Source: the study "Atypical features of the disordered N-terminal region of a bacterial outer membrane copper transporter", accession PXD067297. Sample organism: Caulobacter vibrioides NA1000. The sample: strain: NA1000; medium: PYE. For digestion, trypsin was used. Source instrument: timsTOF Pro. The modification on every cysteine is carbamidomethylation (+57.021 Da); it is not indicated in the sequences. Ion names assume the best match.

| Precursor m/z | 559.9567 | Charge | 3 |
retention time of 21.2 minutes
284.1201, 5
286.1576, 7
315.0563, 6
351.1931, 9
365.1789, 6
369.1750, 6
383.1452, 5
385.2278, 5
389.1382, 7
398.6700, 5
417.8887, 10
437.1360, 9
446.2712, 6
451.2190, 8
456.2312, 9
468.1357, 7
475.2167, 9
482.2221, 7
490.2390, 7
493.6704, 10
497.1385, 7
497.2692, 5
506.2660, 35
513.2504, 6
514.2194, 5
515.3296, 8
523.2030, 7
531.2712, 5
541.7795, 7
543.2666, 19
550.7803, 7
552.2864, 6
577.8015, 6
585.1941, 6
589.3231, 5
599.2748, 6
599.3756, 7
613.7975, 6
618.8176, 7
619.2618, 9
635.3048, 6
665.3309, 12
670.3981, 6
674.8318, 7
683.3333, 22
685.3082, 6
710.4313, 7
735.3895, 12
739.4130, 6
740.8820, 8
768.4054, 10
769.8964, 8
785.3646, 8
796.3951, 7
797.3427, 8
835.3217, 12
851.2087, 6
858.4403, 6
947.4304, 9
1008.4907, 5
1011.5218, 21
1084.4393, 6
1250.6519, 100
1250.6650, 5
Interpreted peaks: y6 (670.3981), y9 (1011.5218), y9^2+ (506.2660), y10^2+ (541.7795), y12 (1250.6519), y13^2+ (683.3333), y15^2+ (768.4054), y13-NH3^2+ (674.8318), int. AAPE (369.1750)
Rank 1: AAGLDPAAPEDAAQKPR [very likely]
PTMs: none | Chemical formula: C71H116N22O25 | Backbone bonds with an ion: 6 of 16 | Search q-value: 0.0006 | From protein: Multimodular transpeptidase-transglycosylase PBP 1A (pbp1A, A0A0H3C701) | Protein positions: 34-50 | Species: Caulobacter vibrioides | Neutral mass: 1676.848 Da